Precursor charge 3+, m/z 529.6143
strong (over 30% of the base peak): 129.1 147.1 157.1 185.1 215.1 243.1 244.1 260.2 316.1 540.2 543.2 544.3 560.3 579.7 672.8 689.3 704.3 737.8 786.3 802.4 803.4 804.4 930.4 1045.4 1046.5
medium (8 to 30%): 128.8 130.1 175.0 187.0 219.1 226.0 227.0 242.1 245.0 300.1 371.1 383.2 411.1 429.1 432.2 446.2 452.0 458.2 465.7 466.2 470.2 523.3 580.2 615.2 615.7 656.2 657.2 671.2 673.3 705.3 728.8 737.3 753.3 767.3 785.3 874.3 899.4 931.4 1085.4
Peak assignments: 147.1: y1 +K | 260.2: y2 +I | 432.2: y4 +GD | 560.3: y5 +Q | 689.3: y6 +E | 802.4: y7 +L | 930.4: y8 +K | 466.2: y8 2+ | 1045.4: y9 +D | 523.3: y9 2+ | 579.7: y10 2+ +I | 615.2: y11 2+ +A | 672.8: y12 2+ +D | 737.8: y13 2+ +E | 243.1: b2 +IE | 429.1: b4 +DA | 785.3: b7 +IDK | 129.1: y1-H2O | 242.1: y2-H2O | 411.1: b4-H2O | 767.3: b7-H2O | 215.1: a2 | 803.4: y7 13C | 931.4: y8 13C | 1046.5: y9 13C
Possible peptides:
  IEDAIDKLEQGDIK (99%)
Elemental formula: C68H115N17O26; Monoisotopic mass: 1585.8199 Da; Precursor error: +0.7 ppm; Intensity explained: 50%; Backbone bonds with an ion: 12 of 13; Source protein: ABC-1 (Tery_3425, Q10Z03); Measured neutral mass: 1585.821 Da

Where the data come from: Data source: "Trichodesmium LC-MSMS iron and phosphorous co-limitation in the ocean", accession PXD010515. The sample is from Trichodesmium erythraeum IMS101. Recorded for this sample: strain: IMS101. The digesting enzyme was trypsin. Acquisition was done on Orbitrap Fusion. Fragment tolerance: 0.5 m/z.